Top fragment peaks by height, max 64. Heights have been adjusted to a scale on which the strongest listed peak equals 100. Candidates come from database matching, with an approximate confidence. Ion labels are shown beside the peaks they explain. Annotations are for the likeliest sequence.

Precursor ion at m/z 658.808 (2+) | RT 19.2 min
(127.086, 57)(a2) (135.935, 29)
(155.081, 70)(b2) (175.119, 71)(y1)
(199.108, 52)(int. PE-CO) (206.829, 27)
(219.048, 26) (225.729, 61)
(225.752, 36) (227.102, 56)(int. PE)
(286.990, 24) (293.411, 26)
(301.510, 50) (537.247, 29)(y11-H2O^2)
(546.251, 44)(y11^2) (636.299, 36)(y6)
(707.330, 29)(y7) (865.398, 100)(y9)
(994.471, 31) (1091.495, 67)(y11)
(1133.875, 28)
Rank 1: GPAPESAASTASDR
Estimated confidence: 0.90
Mods: none; Matched intensity: 64%; Backbone bonds with an ion: 6 of 13; Neutral mass: 1315.601 Da; Order taken from the database: G1-P2, P4-E5, S6-A7, S9-D13

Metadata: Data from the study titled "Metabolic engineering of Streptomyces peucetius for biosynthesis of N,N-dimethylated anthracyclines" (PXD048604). Taxonomy: Streptomyces peucetius subsp. caesius. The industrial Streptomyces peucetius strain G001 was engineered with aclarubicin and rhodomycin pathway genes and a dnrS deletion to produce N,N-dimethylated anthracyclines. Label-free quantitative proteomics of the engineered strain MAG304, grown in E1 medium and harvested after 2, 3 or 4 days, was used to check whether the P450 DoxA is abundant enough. Digestion of the proteins employed trypsin. These are HCD spectra acquired on Q Exactive HF.